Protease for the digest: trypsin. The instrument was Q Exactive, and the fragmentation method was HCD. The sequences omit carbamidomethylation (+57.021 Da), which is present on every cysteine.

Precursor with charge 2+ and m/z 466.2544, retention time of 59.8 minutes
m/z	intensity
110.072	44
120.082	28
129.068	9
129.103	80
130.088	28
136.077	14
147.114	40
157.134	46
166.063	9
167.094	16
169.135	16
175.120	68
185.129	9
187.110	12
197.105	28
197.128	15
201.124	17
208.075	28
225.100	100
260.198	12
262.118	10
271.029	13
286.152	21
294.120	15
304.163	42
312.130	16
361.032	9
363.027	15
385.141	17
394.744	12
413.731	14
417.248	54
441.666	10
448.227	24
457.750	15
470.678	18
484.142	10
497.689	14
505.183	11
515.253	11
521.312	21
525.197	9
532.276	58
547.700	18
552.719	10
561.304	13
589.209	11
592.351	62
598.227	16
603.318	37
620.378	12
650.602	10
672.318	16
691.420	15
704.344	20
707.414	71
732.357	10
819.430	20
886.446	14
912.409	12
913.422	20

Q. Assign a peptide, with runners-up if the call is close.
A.
* SHSVFNIK | 0.99

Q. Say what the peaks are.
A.
147.114	y1
260.198	y2
521.312	y4
620.378	y5
707.414	y6
225.100	b2
312.130	b3
672.318	b6
129.103	y1-H2O
130.088	y1-NH3
413.731	y7-H2O++
294.120	b3-H2O
197.105	a2
457.750	precursor-NH3++
110.072	Imm-H
120.082	Imm-F

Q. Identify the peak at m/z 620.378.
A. The signal at m/z 620.378 corresponds to y5, namely the last 5 residues (VFNIK), charge 1+.